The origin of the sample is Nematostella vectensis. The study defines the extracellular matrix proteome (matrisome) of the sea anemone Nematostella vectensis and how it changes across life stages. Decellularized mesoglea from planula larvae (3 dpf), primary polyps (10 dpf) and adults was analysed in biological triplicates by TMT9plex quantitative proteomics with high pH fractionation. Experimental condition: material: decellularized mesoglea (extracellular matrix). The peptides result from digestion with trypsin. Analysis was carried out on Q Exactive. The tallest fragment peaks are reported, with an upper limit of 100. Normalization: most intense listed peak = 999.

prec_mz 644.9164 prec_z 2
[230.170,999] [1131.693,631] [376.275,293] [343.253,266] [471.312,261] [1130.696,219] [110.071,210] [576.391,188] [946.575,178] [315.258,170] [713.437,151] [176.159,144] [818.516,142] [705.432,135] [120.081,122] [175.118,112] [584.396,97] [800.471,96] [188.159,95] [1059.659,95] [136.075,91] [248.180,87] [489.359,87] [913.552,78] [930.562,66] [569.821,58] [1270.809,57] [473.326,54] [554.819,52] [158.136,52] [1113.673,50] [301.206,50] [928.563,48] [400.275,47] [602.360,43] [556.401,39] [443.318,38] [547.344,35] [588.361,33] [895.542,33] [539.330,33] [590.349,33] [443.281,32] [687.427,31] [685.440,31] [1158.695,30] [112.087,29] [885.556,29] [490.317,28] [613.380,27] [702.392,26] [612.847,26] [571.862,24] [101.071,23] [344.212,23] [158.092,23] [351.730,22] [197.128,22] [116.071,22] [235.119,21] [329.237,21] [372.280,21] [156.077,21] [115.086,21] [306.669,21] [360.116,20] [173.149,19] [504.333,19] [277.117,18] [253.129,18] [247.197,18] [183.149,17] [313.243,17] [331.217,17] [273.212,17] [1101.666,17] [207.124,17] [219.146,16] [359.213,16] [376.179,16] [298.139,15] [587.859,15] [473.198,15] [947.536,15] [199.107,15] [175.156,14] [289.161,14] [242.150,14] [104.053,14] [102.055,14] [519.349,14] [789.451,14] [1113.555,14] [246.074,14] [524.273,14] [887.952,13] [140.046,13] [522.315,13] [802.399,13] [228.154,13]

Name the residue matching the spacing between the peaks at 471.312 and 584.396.
Gap 113.084: leucine or isoleucine (L/I), residue mass 113.084.

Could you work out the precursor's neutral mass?
With 1.00728 as the proton mass, (m/z − 1.00728) × 2 = 1287.818 Da.

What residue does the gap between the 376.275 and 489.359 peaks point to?
Subtraction gives 113.084, which matches the residue mass of leucine or isoleucine (L/I) (113.084).

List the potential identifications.
(+229.16)-LQLESLK(+229.16)
Estimated probability: 99%

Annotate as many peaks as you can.
imm Q (101.071); imm E (102.055); intact tag (230.170); a(1) (315.258); b(1) (343.253); y(4)-H2O^2 (344.212); y(1) (376.275); a(2) (443.318); b(2) (471.312); y(2) (489.359); a(3) (556.401); y(3) (576.391); b(3) (584.396); a(4) (685.440); y(4)-H2O (687.427); y(4) (705.432); b(4) (713.437); b(5) (800.471); y(5) (818.516); a(6) (885.556); b(6)-H2O (895.542); b(6) (913.552); y(6)-H2O (928.563); y(6) (946.575)

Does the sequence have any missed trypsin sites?
Zero missed sites.

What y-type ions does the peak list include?
y1, y2, y3, y4, y5 and y6.

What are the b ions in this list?
b1, b2, b3, b4, b5 and b6.

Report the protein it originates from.
BTB domain-containing protein (NEMVEDRAFT_v1g95896, A7RWH7), residues 491 to 497 (other genes whose proteins hold it: 1).